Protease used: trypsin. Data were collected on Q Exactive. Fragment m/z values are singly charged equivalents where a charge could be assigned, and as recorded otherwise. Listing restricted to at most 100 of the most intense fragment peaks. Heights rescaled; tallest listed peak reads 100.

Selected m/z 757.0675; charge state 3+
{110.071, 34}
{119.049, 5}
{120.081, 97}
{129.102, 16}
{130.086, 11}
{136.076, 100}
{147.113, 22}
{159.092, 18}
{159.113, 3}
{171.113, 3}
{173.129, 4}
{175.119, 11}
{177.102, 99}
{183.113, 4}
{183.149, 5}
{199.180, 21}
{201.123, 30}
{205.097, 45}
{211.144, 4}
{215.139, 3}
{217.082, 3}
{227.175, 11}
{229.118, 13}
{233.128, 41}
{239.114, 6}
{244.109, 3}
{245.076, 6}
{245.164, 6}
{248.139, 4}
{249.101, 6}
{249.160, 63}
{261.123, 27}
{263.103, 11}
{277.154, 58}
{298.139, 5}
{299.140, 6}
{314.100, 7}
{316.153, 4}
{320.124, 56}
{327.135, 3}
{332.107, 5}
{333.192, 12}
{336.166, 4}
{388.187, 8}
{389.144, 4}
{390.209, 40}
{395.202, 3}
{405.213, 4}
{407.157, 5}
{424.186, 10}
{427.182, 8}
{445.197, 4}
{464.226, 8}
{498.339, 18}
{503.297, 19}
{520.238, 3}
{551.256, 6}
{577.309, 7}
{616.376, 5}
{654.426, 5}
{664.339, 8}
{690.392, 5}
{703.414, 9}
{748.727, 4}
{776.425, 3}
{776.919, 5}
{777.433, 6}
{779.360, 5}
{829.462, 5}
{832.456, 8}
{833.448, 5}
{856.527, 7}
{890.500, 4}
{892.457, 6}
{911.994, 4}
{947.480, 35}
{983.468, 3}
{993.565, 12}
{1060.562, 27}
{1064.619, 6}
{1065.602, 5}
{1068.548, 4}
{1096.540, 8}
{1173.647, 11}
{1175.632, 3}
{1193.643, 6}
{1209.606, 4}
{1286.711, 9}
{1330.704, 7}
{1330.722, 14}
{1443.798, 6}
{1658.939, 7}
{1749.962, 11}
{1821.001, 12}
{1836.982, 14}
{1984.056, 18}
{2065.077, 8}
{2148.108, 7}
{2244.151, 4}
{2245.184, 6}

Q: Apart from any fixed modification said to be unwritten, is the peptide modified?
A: No modification to report.

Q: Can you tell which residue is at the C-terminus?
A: Residue: lysine (K).

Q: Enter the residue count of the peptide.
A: 20 residues in total.

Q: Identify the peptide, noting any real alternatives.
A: {"GFDLSPTHQLLIDESLIGWK": 0.99}

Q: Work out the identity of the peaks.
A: 147.113 = y(1), 333.192 = y(2), 390.209 = y(3), 503.297 = y(4), 616.376 = y(5), 703.414 = y(6), 832.456 = y(7), 947.480 = y(8), 1060.562 = y(9), 1173.647 = y(10), 1286.711 = y(11), 776.425 = y(13)++, 1749.962 = y(15), 1836.982 = y(16), 2065.077 = y(18), 205.097 = b(2), 320.124 = b(3), 520.238 = b(5), 983.468 = b(9), 1096.540 = b(10), 1209.606 = b(11), 129.102 = y(1)-H2O, 130.086 = y(1)-NH3, 177.102 = a(2), 1068.548 = a(10), 171.113 = internal IG, 173.129 = internal LS-CO, 183.113 = internal LS-H2O, 199.180 = internal LL-CO, 201.123 = internal LS, 217.082 = internal ES, 227.175 = internal LL, 229.118 = internal DL, 239.114 = internal TH, 244.109 = internal GW, 245.076 = internal DE, 263.103 = internal FD, 298.139 = internal DLS-H2O, 314.100 = internal DES-H2O, 316.153 = internal DLS, 332.107 = internal DES, 336.166 = internal PTH, 464.226 = internal PTHQ, 577.309 = internal PTHQL, 690.392 = internal PTHQLL, 110.071 = immonium H, 120.081 = immonium F, 159.092 = immonium W